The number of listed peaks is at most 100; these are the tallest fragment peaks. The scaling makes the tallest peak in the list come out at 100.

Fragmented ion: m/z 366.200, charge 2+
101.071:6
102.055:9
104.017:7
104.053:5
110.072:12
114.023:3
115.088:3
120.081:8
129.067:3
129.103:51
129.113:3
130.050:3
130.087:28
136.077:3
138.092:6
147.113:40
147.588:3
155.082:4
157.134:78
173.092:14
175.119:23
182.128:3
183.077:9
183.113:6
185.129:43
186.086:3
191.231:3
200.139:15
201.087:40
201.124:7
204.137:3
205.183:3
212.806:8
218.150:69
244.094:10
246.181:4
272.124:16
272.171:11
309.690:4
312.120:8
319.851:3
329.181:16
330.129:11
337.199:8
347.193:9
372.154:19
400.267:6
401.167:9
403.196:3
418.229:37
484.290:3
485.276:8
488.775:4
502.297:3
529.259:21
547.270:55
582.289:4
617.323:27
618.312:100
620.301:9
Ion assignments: {"147.113": "y1+", "218.150": "y2+", "347.193": "y3+", "418.229": "y4+", "547.270": "y5+", "618.312": "y6+", "185.129": "b2+", "129.103": "y1-H2O+", "130.087": "y1-NH3+", "200.139": "y2-H2O+", "201.124": "y2-NH3+", "329.181": "y3-H2O+", "529.259": "y5-H2O+", "157.134": "a2+", "173.092": "int. AE-CO", "183.077": "int. AE-H2O", "201.087": "int. AE", "272.124": "int. AEA", "312.120": "int. EAE-H2O", "330.129": "int. EAE", "401.167": "int. AEAE", "102.055": "imm. E"}
Proposed peptide: LAEAEAK
Assignment confidence: high, 99%
Modifications: none; Monoisotopic mass: 730.3861 Da; Explained intensity: 74%; Bonds covered: 6 of 6; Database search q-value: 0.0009; Order not fixed by the main ion series: none

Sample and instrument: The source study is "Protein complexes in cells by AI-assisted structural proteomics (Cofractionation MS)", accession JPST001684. Organism of origin: Bacillus subtilis subsp. subtilis str. 168. Recorded for this sample: strain: 168. Protease: trypsin. The instrument was Q Exactive.